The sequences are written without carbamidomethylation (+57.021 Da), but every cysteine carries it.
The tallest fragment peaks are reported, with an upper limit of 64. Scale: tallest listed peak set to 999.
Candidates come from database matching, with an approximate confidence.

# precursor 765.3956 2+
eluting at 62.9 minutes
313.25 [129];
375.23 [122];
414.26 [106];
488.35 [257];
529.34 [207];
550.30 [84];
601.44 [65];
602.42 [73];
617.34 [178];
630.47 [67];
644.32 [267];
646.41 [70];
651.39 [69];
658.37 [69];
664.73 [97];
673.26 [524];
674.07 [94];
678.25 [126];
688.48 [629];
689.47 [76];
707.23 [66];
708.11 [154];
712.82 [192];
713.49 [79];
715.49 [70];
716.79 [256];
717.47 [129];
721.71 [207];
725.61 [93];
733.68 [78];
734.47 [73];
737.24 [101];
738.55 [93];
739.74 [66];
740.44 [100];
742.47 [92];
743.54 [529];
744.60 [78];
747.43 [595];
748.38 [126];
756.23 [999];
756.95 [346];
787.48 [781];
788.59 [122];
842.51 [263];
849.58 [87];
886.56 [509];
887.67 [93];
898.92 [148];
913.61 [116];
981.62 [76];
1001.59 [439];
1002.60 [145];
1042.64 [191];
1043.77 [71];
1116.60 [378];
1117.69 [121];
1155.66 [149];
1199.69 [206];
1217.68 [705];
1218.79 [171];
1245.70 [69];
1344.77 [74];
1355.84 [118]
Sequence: PSKTDDVVAEIAER - 99%
Modified residues: none | Precursor error: +2.2 ppm | Share of listed intensity explained: 69% | Bonds covered: 11 of 13 | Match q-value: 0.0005 | Observed mass: 1528.777 Da | Specificity: one end was not made by the enzyme
Peak labels: prec-18^2+ 756.23 | y7 787.48 | y11 1217.68 | y6 688.48 | b7 743.54 | y12^2+ 673.26 | y8 886.56 | y9 1001.59 | y10 1116.60 | b6 644.32 | b8 842.51 | y4 488.35 | b5 529.34 | y11-18 1199.69 | b10 1042.64 | y5 617.34 | y11 iso1 1218.79 | y13-18^2+ 708.11 | b11 1155.66 | y9 iso1 1002.60 | b3 313.25 | y7 iso1 788.59 | y3 375.23 | y10 iso1 1117.69 | b13 1355.84 | b9 913.61 | b4 414.26 | y8 iso1 887.67 | b7 iso1 744.60 | y6 iso1 689.47 | b10 iso1 1043.77 | a7 715.49

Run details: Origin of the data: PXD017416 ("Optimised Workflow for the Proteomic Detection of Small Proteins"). organism=Bacillus subtilis subsp. subtilis str. 168. Recorded for this sample: strain: 168 trp+; material: cells; extract: trypsin digest; method: LTQ Orbitrap Elite, CID. Digest: trypsin. Fragmentation technique: CID. Expect fragment mass errors of up to 0.5 m/z.